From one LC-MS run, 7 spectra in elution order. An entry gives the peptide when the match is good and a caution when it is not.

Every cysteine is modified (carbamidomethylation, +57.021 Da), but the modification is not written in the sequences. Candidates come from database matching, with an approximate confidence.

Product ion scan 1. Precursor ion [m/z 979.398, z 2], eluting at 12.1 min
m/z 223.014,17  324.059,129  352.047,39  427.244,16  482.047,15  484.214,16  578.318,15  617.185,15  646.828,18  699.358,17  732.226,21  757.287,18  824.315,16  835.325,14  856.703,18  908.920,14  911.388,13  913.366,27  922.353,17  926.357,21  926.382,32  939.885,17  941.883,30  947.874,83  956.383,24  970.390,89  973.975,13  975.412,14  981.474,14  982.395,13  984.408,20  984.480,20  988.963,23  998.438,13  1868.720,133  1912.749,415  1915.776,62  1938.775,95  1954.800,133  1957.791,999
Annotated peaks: no ion series assigned
Sequences that fit: unknown

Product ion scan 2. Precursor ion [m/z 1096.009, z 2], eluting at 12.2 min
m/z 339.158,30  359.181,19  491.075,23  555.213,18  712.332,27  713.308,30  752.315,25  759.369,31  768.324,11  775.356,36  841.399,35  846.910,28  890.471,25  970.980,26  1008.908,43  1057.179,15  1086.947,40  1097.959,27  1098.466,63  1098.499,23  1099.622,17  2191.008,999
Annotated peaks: no ion series assigned
Sequences that fit: unidentified

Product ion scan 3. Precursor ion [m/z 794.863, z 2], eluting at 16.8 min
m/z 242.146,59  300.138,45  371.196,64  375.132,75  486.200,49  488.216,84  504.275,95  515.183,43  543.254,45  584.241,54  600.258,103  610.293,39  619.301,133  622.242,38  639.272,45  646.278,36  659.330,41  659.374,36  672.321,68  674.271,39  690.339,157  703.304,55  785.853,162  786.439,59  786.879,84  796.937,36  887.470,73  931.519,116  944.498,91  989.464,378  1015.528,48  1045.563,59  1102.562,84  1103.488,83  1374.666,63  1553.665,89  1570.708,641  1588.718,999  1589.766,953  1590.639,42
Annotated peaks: no ion series assigned
Sequences that fit: unidentified

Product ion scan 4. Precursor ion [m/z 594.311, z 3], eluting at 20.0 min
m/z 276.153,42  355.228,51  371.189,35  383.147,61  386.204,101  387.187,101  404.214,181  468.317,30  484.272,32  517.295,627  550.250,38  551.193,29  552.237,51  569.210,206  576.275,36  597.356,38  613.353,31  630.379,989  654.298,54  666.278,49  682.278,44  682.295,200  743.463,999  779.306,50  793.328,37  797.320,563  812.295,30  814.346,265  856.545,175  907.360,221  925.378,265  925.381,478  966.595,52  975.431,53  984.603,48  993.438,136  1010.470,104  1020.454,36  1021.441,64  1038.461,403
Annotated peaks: no ion series assigned
Sequences that fit: no reliable match

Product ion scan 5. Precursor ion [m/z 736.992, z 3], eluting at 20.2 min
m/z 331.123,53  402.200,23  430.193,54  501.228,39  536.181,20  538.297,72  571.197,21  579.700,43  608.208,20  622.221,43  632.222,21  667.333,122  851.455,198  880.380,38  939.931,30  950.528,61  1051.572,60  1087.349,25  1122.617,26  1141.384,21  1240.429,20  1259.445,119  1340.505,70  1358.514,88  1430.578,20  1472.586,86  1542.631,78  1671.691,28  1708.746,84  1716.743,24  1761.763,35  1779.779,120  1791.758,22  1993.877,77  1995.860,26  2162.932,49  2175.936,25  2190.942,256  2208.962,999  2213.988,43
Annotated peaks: no ion series assigned
Sequences that fit: none found

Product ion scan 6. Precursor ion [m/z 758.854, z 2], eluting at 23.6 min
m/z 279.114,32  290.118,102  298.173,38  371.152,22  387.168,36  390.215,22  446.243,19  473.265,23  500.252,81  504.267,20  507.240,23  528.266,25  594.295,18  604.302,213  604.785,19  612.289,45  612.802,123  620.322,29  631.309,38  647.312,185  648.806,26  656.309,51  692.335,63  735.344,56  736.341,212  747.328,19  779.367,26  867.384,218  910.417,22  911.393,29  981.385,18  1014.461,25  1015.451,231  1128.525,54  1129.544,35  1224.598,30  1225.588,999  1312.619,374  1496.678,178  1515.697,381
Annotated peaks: no ion series assigned
Sequences that fit: no peptide assigned

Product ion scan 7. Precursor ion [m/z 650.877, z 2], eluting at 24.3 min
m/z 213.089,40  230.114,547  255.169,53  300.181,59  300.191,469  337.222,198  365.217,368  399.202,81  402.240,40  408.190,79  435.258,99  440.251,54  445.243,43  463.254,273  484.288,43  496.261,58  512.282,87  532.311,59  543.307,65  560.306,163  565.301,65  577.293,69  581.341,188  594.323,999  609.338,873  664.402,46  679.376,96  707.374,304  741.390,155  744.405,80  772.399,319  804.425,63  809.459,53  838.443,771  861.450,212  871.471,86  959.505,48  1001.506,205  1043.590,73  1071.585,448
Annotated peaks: no ion series assigned
Sequences that fit: unassigned

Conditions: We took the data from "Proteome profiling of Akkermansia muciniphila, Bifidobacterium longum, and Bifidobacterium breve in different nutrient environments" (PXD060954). The sample is from Akkermansia muciniphila ATCC BAA-835. Experimental condition: strain: ATCC BAA-835; treatment: monoculture; medium: BHI base medium; material: cell pellet; time: 24 h. The digestion used trypsin. Acquired on timsTOF Pro.